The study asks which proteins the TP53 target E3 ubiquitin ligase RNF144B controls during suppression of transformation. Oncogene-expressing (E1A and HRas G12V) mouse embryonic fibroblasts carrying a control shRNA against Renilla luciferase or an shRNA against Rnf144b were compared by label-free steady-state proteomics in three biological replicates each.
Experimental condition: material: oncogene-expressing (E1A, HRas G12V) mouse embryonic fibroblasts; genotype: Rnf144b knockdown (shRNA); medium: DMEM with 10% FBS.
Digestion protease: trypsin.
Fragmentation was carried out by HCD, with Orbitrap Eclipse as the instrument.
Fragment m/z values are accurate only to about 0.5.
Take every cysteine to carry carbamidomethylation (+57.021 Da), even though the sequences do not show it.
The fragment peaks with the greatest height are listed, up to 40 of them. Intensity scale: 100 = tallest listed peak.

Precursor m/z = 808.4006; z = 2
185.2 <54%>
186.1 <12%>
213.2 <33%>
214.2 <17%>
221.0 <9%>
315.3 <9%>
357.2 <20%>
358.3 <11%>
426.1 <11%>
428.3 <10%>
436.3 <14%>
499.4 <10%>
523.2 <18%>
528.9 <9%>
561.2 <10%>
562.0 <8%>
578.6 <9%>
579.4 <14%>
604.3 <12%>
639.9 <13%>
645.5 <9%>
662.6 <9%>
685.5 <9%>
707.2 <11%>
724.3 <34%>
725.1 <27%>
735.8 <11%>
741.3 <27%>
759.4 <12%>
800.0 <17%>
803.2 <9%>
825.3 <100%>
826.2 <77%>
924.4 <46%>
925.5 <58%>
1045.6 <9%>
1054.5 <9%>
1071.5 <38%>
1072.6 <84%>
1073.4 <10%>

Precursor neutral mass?
1614.787 Da, the result of (m/z minus 1.00728) times 2.

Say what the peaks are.
y4: 436.3
y5: 523.2
y7: 724.3
y8: 825.3
y9: 924.4
y10: 1071.5
b2: 213.2
b4: 357.2
y10-NH3: 1054.5
b5-H2O: 426.1
a2: 185.2

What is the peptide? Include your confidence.
VLGSSTFVTNSSSSSR, probability 99%